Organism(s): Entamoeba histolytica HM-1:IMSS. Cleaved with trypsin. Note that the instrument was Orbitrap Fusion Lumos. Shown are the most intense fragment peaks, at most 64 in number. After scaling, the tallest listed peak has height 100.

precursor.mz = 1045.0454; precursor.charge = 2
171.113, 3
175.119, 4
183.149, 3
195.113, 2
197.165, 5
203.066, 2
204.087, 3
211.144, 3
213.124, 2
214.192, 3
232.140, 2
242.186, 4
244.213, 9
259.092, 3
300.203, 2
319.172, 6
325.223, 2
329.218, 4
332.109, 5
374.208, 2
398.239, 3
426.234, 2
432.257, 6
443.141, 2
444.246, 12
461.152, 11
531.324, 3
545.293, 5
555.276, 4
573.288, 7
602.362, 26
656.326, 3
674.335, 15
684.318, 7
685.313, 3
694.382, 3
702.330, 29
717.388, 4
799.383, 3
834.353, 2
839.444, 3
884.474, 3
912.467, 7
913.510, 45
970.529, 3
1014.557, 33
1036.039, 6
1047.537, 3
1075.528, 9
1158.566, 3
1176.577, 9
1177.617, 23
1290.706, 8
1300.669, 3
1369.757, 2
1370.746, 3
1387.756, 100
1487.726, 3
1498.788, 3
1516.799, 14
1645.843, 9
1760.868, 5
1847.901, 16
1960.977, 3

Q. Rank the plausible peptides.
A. KISDEEPLYTPVDAVLSGR
How sure: very high, 99%

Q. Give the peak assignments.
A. 171.113 internal-AV, 175.119 y1, 183.149 internal-PL-28, 203.066 internal-SD, 211.144 internal-PL, 214.192 a2, 232.140 y2, 242.186 b2, 259.092 internal-EE, 319.172 y3, 329.218 b3, 332.109 internal-SDE, 374.208 internal-PLY, 426.234 b4-18, 432.257 y4, 444.246 b4, 461.152 internal-SDEE, 531.324 y5, 545.293 a5, 555.276 b5-18, 573.288 b5, 602.362 y6, 674.335 a6, 684.318 b6-18, 694.382 y13^2, 702.330 b6, 717.388 y7, 799.383 b7, 884.474 a8, 912.467 b8, 913.510 y9, 1014.557 y10, 1036.039 precursor-18^2, 1047.537 a9, 1075.528 b9, 1158.566 b10-18, 1176.577 b10, 1177.617 y11, 1290.706 y12, 1369.757 y13-18, 1387.756 y13, 1487.726 b13, 1498.788 y14-18, 1516.799 y14, 1645.843 y15, 1760.868 y16, 1847.901 y17, 1960.977 y18